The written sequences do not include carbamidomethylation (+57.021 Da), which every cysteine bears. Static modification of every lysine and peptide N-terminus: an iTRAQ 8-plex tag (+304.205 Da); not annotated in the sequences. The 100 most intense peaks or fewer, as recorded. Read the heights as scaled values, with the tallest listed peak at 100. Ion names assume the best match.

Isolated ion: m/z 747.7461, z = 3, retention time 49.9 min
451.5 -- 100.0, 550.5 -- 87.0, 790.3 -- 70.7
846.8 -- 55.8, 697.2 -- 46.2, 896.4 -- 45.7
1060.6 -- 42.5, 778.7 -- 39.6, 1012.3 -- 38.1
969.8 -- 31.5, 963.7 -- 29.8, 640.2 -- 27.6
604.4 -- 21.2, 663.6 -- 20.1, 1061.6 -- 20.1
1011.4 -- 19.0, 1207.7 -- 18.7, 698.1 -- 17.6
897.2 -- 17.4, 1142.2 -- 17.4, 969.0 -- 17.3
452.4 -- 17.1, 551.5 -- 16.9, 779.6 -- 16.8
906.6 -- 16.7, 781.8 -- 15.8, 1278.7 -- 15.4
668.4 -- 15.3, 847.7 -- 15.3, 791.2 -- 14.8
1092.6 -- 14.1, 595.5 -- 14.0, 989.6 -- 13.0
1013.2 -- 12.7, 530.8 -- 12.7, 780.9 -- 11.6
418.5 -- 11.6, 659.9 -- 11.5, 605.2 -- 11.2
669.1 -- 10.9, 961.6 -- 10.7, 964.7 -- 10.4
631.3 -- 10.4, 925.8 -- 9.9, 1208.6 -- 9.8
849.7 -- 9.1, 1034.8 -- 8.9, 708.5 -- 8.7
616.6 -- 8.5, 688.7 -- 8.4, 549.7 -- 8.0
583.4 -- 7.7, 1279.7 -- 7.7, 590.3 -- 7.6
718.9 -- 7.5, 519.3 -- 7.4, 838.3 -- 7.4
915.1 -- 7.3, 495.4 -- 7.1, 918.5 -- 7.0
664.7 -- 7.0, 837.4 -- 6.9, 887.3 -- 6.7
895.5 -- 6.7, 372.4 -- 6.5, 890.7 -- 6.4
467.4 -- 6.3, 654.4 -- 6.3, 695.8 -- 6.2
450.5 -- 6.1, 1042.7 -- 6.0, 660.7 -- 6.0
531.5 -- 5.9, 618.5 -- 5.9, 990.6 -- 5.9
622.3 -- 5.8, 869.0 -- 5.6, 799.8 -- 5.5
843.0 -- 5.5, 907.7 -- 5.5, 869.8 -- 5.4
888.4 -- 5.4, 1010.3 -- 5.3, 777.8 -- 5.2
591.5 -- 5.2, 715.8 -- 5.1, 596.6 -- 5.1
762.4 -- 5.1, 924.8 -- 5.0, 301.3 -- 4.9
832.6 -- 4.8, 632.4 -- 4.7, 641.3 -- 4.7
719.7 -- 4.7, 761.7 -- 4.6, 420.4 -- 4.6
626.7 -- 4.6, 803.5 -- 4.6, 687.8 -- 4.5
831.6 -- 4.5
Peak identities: [(451.5, "y1"), (550.5, "y2"), (663.6, "y3"), (778.7, "y4"), (849.7, "y5"), (906.6, "y6"), (963.7, "y7"), (1034.8, "y8"), (418.5, "b1"), (618.5, "b3"), (989.6, "b7"), (1060.6, "b8"), (530.8, "b8²⁺"), (1207.7, "b9"), (604.4, "b9²⁺"), (1278.7, "b10"), (640.2, "b10²⁺"), (668.4, "b11²⁺"), (697.2, "b12²⁺"), (790.3, "b14²⁺"), (846.8, "b15²⁺"), (896.4, "b16²⁺"), (831.6, "y5-H2O"), (1042.7, "b8-H2O"), (595.5, "b9-H2O²⁺"), (961.6, "a7"), (452.4, "y1 M+1"), (551.5, "y2 M+1"), (664.7, "y3 M+1"), (779.6, "y4 M+1"), (907.7, "y6 M+1"), (964.7, "y7 M+1"), (990.6, "b7 M+1"), (1061.6, "b8 M+1"), (1208.6, "b9 M+1"), (1279.7, "b10 M+1")]
Best hit: IAEENGAAFAGGADLVK
Reliability: high
Formula: C85[13C]14H161N25[15N]2O31; Mass error: -4.3 ppm; Explained intensity: 60%; Bond coverage: 12 of 16; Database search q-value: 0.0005; Precursor neutral mass: 2240.216 Da; Residues whose order the peaks leave open: A2-E3, E4-A7

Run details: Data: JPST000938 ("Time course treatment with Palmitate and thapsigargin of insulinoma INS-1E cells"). Sample organism: Rattus rattus. Sample details: material: INS-1E insulinoma cells; strain: INS-1E. Proteins were subjected to digestion with trypsin. The measurements used LTQ Orbitrap Velos as the mass spectrometer and CID for fragmentation. The fragment scans are low resolution (about ±0.5 m/z).